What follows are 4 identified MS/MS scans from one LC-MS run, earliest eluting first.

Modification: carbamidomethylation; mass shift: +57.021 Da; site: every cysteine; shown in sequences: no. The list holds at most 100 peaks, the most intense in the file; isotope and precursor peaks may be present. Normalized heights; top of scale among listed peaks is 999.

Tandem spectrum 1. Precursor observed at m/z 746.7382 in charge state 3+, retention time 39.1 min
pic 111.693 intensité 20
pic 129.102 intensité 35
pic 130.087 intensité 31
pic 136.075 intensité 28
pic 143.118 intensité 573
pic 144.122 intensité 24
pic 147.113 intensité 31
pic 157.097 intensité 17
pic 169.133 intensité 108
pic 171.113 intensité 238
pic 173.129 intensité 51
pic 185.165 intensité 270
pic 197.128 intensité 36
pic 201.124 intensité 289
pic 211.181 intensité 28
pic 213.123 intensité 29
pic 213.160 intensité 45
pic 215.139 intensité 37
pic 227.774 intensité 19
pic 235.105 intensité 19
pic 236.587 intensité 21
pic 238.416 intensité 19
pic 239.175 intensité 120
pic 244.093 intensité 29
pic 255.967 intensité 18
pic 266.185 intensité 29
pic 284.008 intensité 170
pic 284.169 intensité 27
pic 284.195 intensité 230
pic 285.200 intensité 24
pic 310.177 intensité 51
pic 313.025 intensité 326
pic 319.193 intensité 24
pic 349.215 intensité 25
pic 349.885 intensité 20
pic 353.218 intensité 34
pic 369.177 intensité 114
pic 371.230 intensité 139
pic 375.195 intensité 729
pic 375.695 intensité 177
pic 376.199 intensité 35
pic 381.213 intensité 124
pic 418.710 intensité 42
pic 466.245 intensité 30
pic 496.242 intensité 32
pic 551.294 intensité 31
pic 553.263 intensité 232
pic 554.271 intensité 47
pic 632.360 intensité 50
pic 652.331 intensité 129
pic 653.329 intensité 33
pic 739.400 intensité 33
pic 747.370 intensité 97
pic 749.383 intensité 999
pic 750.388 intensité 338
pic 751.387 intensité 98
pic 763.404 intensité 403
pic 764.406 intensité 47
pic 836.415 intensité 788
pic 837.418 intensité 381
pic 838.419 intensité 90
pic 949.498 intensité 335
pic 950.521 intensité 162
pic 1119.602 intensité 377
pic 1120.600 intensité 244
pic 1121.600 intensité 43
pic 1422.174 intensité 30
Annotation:
749.383 y7
836.415 y8
375.195 y7(2+)
143.118 internal-GI-28
837.418 y8+i
1119.602 b10
750.388 y7+i
949.498 y9
201.124 internal-TV
1120.600 b10+i
171.113 internal-GI
553.263 y5
284.195 internal-GII
375.695 y7(2+)+i
371.230 internal-GIIS
652.331 y6
381.213 y3
369.177 internal-PVGD
169.133 internal-PV-28
751.387 y7+2i
838.419 y8+2i
173.129 internal-TV-28
310.177 y2
554.271 y5+i
1121.600 b10+2i
418.710 y8(2+)
197.128 internal-PV
129.102 y1-18
376.199 y7(2+)+2i
653.329 y6+i
496.242 y4
551.294 b10-18(2+)
147.113 y1
130.087 y1-17
466.245 y9-18(2+)
244.093 internal-GDA
136.075 Y immonium
285.200 internal-GII+i
144.122 internal-GI-28+i
157.097 internal-VG
Ranked matches:
1. [Carbamyl]-NGTGRYTVVKGIISPVGDAYK (confidence 85%)
2. NGTGRYTVVK[Carbamyl]GIISPVGDAYK (confidence 5%)
These differ only in where the modification sits.
Explained intensity: 78%
Backbone bonds with an ion: 10 of 20
Source protein: Nicotinamide/nicotinic acid mononucleotide adenylyltransferase 1 (NMNAT1, Q9HAN9)
Order not shown by the fragments: N1-K10, G11-I12

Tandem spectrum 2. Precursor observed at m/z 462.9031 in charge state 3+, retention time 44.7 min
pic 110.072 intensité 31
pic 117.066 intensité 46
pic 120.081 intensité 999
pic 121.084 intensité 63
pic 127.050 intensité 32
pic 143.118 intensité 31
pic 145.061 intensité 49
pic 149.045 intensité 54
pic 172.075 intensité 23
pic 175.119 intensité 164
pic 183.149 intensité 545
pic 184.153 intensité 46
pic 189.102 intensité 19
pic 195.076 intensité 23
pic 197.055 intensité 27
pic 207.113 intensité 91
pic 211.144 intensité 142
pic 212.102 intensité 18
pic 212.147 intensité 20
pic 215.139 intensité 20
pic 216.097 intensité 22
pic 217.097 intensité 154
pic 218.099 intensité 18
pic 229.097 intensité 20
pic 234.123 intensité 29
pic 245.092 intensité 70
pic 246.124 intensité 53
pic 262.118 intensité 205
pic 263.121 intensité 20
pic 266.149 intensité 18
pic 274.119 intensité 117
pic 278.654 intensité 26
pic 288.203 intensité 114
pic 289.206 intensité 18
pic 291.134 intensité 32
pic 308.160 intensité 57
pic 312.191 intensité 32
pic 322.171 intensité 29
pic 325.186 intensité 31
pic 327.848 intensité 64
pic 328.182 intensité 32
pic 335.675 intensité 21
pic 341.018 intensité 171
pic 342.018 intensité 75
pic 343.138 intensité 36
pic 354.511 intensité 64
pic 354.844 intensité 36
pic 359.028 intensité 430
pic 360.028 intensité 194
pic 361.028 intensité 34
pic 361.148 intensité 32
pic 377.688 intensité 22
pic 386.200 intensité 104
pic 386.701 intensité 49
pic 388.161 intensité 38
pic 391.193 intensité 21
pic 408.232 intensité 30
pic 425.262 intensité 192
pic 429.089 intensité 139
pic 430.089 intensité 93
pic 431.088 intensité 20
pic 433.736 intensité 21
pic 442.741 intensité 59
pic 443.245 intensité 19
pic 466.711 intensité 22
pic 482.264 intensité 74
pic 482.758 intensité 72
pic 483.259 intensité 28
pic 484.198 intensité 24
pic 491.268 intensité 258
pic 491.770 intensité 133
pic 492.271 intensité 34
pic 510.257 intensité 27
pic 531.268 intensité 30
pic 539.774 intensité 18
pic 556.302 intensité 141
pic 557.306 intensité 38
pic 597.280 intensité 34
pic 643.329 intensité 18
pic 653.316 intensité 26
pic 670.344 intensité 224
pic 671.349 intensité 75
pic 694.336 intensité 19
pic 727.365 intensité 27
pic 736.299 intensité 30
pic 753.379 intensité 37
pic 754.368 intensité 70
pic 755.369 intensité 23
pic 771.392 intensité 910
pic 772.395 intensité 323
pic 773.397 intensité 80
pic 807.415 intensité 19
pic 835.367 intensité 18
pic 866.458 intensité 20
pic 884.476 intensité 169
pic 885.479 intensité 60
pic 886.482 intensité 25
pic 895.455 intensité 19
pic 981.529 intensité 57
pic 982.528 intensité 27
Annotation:
120.081 F immonium
771.392 y6
183.149 internal-PI-28
772.395 y6+i
491.268 y8(2+)
670.344 y5
262.118 internal-FN
425.262 y3
884.476 y7
175.119 y1
211.144 internal-PI
556.302 y4
491.770 y8(2+)+i
274.119 b3-18
288.203 y2
386.200 y6(2+)
773.397 y6+2i
671.349 y5+i
482.264 y8-18(2+)
482.758 y8-17(2+)
754.368 y6-17
121.084 F immonium+i
885.479 y7+i
442.741 y7(2+)
981.529 y8
145.061 b2
386.701 y6(2+)+i
117.066 a2
184.153 internal-PI-28+i
557.306 y4+i
388.161 b4-18
753.379 y6-18
492.271 y8(2+)+2i
127.050 b2-18
312.191 internal-PIT
325.186 internal-NPI
110.072 H immonium
408.232 y3-17
234.123 internal-FN-28
483.259 y8-17(2+)+i
982.528 y8+i
653.316 y5-17
278.654 y4(2+)
886.482 y7+2i
484.198 internal-TNMH
755.369 y6-17+i
377.688 y6-17(2+)
216.097 internal-TN
335.675 y5(2+)
433.736 y7-18(2+)
212.147 internal-PI+i
215.139 internal-IT
263.121 internal-FN+i
866.458 y7-18
694.336 internal-PITNMH
443.245 y7(2+)+i
212.102 internal-NP
539.774 y9-17(2+)
289.206 y2+i
Ranked matches:
1. GSFNPITNMHLR (confidence 99%)
Explained intensity: 72%
Backbone bonds with an ion: 9 of 11
Order not shown by the fragments: G1-S2, F3-N4

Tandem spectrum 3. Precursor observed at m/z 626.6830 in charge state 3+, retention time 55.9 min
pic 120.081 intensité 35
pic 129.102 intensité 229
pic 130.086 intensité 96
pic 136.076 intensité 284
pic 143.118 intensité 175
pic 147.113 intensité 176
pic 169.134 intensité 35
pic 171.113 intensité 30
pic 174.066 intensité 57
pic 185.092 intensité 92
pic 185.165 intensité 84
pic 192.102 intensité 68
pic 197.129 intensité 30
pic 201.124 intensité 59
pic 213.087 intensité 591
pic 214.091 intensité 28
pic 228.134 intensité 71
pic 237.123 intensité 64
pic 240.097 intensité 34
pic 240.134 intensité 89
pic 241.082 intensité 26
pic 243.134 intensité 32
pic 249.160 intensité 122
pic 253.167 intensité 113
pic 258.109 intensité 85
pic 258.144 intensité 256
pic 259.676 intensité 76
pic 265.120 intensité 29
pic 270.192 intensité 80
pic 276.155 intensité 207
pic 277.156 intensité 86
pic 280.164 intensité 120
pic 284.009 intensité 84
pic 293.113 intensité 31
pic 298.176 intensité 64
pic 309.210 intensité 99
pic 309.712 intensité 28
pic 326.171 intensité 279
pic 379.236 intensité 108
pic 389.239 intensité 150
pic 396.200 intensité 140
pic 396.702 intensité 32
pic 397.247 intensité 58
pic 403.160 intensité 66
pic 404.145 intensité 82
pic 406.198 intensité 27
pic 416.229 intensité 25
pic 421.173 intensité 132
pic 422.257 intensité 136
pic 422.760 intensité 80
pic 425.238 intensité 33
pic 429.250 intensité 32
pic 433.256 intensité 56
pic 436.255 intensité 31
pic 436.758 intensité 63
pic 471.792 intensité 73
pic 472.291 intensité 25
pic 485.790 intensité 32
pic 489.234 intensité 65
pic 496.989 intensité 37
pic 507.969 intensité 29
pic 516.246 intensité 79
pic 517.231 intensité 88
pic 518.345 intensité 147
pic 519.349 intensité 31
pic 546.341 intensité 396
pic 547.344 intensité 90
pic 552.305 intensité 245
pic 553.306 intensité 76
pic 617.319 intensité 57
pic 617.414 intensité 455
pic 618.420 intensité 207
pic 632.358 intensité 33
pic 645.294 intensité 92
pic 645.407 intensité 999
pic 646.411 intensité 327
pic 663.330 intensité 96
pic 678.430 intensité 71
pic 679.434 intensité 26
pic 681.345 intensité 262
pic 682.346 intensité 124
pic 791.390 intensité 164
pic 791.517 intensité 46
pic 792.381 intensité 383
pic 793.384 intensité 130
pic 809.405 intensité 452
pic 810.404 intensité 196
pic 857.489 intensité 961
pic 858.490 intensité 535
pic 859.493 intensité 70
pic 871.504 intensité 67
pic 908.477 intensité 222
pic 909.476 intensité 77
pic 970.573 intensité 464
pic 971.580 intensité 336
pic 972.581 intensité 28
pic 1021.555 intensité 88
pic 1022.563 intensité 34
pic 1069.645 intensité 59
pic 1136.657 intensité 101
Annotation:
645.407 b5
857.489 b7
213.087 internal-PD
858.490 b7+i
970.573 b8
617.414 a5
809.405 y6
546.341 b4
792.381 y6-17
971.580 b8+i
646.411 b5+i
136.076 Y immonium
326.171 internal-PDL
681.345 y5
258.144 y2-18
552.305 y4
129.102 y1-18
908.477 y7
276.155 y2
618.420 a5+i
810.404 y6+i
147.113 y1
791.390 y6-18
389.239 y3
518.345 a4
396.200 y6-18(2+)
421.173 internal-QEY
793.384 y6-17+i
682.346 internal-PDLVQE
249.160 internal-YL-28
253.167 b2-17
130.086 y1-17
663.330 y5-18
185.092 internal-PD-28
547.344 b4+i
1021.555 y8
277.156 internal-YL
258.109 internal-QE
270.192 b2
909.476 y7+i
553.306 y4+i
228.134 internal-VQ
859.493 b7+2i
403.160 internal-QEY-18
1069.645 b9
617.319 y10(2+)
433.256 b3
169.134 internal-VP-28
240.097 internal-QE-18
1022.563 y8+i
425.238 internal-LVPD
429.250 b7(2+)
396.702 y6-18(2+)+i
485.790 b8(2+)
243.134 internal-IE
293.113 internal-EY
519.349 a4+i
197.129 internal-VP
265.120 internal-EY-28
214.091 internal-PD+i
972.581 b8+2i
406.198 internal-EYI
416.229 b3-17
Ranked matches:
1. IRYLVPDLVQEYIEK (confidence 99%)
Explained intensity: 82%
Backbone bonds with an ion: 12 of 14
Source protein: Nicotinamide/nicotinic acid mononucleotide adenylyltransferase 1 (NMNAT1, Q9HAN9)
Order not shown by the fragments: I1-R2, P6-D7

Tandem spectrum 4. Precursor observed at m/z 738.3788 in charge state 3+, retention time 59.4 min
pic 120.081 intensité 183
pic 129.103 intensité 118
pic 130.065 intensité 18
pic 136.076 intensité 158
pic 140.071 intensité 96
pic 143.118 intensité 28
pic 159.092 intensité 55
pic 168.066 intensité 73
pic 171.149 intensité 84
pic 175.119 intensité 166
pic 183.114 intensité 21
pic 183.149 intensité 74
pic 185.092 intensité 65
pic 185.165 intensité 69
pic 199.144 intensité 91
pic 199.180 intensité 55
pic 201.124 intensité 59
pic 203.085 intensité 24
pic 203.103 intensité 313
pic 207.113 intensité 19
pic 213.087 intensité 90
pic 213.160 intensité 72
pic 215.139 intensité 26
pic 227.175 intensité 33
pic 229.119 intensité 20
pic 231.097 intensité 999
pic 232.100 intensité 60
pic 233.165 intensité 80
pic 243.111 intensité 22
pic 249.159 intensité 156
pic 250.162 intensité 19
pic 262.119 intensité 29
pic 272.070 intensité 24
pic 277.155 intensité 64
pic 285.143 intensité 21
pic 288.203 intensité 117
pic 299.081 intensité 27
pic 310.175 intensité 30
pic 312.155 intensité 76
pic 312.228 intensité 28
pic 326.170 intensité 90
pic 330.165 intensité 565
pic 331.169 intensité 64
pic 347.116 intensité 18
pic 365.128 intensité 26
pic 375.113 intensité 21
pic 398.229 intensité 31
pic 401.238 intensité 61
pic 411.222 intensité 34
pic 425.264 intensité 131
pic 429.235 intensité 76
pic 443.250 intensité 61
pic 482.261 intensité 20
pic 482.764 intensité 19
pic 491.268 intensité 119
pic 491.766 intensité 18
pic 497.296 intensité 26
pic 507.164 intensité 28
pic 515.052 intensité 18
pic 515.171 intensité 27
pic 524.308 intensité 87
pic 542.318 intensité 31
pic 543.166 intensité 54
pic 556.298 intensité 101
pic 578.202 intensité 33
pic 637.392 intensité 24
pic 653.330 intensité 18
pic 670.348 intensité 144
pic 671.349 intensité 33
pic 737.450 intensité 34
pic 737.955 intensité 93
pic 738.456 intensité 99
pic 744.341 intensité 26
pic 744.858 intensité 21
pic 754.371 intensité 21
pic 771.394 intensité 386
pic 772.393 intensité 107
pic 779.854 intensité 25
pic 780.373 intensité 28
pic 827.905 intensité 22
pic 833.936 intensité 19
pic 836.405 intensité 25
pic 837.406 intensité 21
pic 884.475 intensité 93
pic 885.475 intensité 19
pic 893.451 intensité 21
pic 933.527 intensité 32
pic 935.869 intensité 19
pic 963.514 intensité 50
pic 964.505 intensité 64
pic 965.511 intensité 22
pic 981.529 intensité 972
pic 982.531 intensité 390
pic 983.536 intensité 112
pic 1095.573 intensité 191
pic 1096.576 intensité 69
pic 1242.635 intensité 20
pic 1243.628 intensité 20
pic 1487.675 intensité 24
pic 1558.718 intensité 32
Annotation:
981.529 y8
982.531 y8+i
771.394 y6
1095.573 y9
120.081 F immonium
175.119 y1
670.348 y5
425.264 y3
491.268 y8(2+)
288.203 y2
983.536 y8+2i
772.393 y6+i
556.298 y4
884.475 y7
1096.576 y9+i
964.505 y8-17
963.514 y8-18
671.349 y5+i
312.228 internal-VVL
965.511 y8-17+i
754.371 y6-17
1242.635 y10
482.261 y8-18(2+)
1243.628 y10+i
885.475 y7+i
482.764 y8-18(2+)+i
491.766 y8(2+)+i
Ranked matches:
1. [Acetyl]-EVVLLACGSFNPITNMHLR (confidence 99%)
Explained intensity: 41%
Backbone bonds with an ion: 10 of 18
Source protein: Nicotinamide/nicotinic acid mononucleotide adenylyltransferase 1 (NMNAT1, Q9HAN9)
Order not shown by the fragments: E1-S9

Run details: Biological source: Homo sapiens. Fragmented using HCD.